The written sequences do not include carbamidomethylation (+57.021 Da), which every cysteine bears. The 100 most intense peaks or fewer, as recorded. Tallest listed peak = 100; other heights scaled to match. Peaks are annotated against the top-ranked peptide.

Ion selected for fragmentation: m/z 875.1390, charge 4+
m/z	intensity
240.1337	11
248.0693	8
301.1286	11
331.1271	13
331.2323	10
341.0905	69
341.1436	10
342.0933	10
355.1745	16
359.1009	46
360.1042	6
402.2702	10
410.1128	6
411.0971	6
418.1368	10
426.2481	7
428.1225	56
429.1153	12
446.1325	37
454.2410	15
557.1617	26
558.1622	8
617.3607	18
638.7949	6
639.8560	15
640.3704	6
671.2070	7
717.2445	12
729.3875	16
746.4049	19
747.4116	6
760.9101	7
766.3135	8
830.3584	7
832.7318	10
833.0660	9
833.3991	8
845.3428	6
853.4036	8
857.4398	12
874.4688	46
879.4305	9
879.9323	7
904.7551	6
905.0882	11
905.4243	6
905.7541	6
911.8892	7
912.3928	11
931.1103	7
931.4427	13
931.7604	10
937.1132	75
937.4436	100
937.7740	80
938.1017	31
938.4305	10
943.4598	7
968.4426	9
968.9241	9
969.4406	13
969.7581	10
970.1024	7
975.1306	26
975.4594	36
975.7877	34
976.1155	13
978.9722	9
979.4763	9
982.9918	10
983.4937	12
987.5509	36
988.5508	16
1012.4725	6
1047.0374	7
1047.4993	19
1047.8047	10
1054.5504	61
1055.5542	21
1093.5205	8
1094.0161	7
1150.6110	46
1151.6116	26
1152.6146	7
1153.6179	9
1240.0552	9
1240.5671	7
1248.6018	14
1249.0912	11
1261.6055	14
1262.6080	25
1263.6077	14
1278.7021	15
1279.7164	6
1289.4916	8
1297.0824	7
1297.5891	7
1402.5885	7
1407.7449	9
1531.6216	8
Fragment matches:
y3+ +LAK: 331.2323
y4+ +A: 402.2702
y6+ +SQ: 617.3607
y7+ +E: 746.4049
y9+ +IQ: 987.5509
y10+ +Y: 1150.6110
y11+ +K: 1278.7021
y11++: 639.8560
y12+ +E: 1407.7449
y13++ +L: 760.9101
y17++: 982.9918
y18++ +K: 1047.0374
y21++ +CQD: 1248.6018
y21+++: 832.7318
y23+++ +SE: 904.7551
y24+++ +P: 937.1132
y25+++ +N: 975.1306
b2+ +CS: 248.0693
b3+ +Q[-17.0265]: 359.1009
b4+ +S: 446.1325
y8-NH3+: 857.4398
b3-H2O+: 341.0905
b4-H2O+: 428.1225
b5-H2O+: 557.1617
b6-H2O+: 671.2070
a4+: 418.1368
int. ENP: 341.1436
int. PSECQD: 717.2445
b3-H2O+ isotope: 342.0933
b3+ isotope: 360.1042
b5-H2O+ isotope: 558.1622
y7+ isotope: 747.4116
y21+++ isotope: 833.0660
y21+++ 2nd isotope: 833.3991
y23+++ isotope: 905.0882
y23+++ 2nd isotope: 905.4243
y23+++ 3rd isotope: 905.7541
y24+++ isotope: 937.4436
y24+++ 2nd isotope: 937.7740
y24+++ 3rd isotope: 938.1017
y25+++ isotope: 975.4594
y25+++ 2nd isotope: 975.7877
y25+++ 3rd isotope: 976.1155
y17++ isotope: 983.4937
y9+ isotope: 988.5508
y10+ isotope: 1151.6116
y10+ 2nd isotope: 1152.6146
y10+ 3rd isotope: 1153.6179
y11+ isotope: 1279.7164
Leading candidate: CSQ[-17.0265]SENPSECQDKGEEELEKYIQESQALAK
Confidence: 75%
Not ruled out: -
Measured neutral mass: 3496.527 Da

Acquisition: Proteolysis was carried out with trypsin.